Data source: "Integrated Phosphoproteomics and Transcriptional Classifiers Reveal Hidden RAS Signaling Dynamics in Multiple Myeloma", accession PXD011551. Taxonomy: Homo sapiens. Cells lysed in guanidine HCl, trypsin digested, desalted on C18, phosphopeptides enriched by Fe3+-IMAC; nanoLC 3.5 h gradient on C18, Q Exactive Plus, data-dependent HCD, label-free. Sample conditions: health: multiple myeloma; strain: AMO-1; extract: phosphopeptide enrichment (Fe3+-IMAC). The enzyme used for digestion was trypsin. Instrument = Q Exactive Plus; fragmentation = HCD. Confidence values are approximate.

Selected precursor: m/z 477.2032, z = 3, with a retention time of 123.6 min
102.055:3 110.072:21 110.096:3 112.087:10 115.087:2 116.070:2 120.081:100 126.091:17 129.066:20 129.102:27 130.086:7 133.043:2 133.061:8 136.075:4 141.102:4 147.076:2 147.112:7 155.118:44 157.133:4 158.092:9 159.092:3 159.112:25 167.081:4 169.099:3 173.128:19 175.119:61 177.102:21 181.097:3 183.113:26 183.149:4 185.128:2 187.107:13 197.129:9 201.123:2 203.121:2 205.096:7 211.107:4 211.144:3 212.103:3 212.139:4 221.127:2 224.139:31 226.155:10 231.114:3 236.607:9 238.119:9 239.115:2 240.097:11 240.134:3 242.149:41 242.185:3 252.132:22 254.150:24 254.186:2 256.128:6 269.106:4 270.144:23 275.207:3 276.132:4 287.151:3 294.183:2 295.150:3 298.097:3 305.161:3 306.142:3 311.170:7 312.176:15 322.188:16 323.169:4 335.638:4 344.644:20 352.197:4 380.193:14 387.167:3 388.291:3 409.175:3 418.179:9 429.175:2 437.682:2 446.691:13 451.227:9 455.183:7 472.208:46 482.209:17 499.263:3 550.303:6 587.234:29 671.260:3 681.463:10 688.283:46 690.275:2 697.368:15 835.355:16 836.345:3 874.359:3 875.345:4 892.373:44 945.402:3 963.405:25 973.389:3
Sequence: VSS[Phospho]LAGFTDC[Carbamidomethyl]HR (likely) or VS[Phospho]SLAGFTDC[Carbamidomethyl]HR (unlikely)
Too few site-determining ions to place the modification firmly.
Source protein: Transient receptor potential cation channel subfamily M member 7 (TRPM7, Q96QT4); Species: Homo sapiens; Observed mass: 1428.588 Da
Peak assignments for the leading candidate: 175.119 is y1 | 312.176 is y2 | 472.208 is y3 | 236.607 is y3++ | 587.234 is y4 | 688.283 is y5 | 344.644 is y5++ | 835.355 is y6 | 418.179 is y6++ | 892.373 is y7 | 446.691 is y7++ | 963.405 is y8 | 482.209 is y8++ | 187.107 is b2 | 158.092 is y1-NH3 | 295.150 is y2-NH3 | 455.183 is y3-NH3 | 671.260 is y5-NH3 | 335.638 is y5-H2O++ | 409.175 is y6-H2O++ | 874.359 is y7-H2O | 875.345 is y7-NH3 | 437.682 is y7-H2O++ | 945.402 is y8-H2O | 169.099 is b2-H2O | 256.128 is b3-H3PO4 | 159.112 is a2 | 129.066 is internal-AG | 157.133 is internal-LA-CO | 177.102 is internal-GF-CO | 185.128 is internal-LA | 205.096 is internal-GF | 242.149 is internal-LAG | 276.132 is internal-AGF | 298.097 is internal-C[Carbamidomethyl]H | 306.142 is internal-GFT | 110.072 is imm. H | 112.087 is imm. R-NH3 | 120.081 is imm. F | 133.043 is imm. C(cam)